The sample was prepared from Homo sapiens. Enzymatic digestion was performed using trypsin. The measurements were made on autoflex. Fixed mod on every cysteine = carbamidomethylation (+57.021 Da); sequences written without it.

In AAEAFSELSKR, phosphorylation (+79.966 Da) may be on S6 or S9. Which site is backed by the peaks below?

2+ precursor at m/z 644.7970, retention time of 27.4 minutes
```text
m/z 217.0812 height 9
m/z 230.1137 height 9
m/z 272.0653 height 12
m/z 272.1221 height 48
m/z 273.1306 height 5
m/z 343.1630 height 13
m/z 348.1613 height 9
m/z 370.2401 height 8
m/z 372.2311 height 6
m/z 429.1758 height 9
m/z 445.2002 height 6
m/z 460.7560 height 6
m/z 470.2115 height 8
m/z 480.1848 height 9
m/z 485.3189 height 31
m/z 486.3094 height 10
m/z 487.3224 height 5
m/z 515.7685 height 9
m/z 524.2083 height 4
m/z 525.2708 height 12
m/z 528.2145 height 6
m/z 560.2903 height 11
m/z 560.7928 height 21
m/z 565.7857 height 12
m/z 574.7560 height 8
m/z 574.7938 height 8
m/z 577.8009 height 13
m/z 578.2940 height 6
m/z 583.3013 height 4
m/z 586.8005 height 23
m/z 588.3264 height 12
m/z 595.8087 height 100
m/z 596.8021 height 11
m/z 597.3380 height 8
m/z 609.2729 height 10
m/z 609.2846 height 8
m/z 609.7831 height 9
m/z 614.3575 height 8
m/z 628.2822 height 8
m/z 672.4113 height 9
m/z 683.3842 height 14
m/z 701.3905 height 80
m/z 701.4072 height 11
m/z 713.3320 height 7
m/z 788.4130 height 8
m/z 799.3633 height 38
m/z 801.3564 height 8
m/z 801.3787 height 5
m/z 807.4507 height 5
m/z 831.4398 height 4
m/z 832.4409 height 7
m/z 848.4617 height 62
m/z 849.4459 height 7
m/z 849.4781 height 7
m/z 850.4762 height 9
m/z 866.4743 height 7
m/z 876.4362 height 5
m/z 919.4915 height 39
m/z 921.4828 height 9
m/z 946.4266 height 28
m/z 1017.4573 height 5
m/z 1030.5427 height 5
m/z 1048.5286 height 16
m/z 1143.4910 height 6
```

The site is S9, that is, AAEAFSELS(+79.97)KR. y3 at 470.2115 and y4 at 583.3013 can be matched with the modification on S9, but not with it on S6.

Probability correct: 0.99
What each peak is:
mz,ion
595.81,parent-H3PO4 2+
701.39,y6-H3PO4
848.46,y7-H3PO4
272.12,b3
919.49,y8-H3PO4
799.36,y6
485.32,y4-H3PO4
946.43,y7
1048.53,y9-H3PO4
343.16,b4
560.29,y10-H3PO4 2+
217.08,internal-SE
348.16,y5-NH3 2+
609.78,y10 2+ iso1
609.28,y10 2+
470.21,y3
614.36,y5-H3PO4
372.23,y3-H3PO4
1017.46,y8
801.38,b8-H2O
583.30,y4